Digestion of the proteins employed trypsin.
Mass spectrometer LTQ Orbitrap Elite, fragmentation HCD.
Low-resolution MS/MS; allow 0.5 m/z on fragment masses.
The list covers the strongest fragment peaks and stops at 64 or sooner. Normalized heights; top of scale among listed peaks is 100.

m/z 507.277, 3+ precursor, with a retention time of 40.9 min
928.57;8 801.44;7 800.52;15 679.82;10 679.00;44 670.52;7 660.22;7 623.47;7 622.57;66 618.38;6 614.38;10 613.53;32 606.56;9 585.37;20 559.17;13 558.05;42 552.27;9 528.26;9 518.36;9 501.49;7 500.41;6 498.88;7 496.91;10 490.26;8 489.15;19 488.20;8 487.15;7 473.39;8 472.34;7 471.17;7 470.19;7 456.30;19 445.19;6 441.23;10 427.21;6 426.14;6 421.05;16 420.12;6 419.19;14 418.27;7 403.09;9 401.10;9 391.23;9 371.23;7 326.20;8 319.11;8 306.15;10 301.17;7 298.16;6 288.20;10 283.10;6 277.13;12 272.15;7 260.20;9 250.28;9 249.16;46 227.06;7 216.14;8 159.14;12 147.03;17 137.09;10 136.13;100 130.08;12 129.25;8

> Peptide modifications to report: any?
No, there is none to report.

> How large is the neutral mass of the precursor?
Applying (m/z − 1.00728) × 3 yields 1518.809 Da.

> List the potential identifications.
YLEWQSKPEVIK
Est. probability: 0.99
Not ruled out: n/a

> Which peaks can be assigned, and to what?
y1 (147.03); y2 (260.20); y4 (488.20); y5 (585.37); y7 (800.52); y7++ (401.10); y8 (928.57); y9++ (558.05); y10++ (622.57); y11++ (679.00); b2 (277.13); y1-NH3 (130.08); y4-H2O (470.19); y10-H2O++ (613.53); a2 (249.16); p-H2O+++ (501.49); immonium Y (136.13); immonium W (159.14); y7 isotope (801.44)

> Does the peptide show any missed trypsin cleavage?
It has none.

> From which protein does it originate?
Extracellular solute-binding protein family 1 (Ccel_0145, B8I4H9, Ruminiclostridium cellulolyticum), residues 370 to 381.

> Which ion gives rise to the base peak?
The identity of the m/z 136.13 peak is immonium Y: the immonium ion of tyrosine.

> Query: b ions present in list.
b2.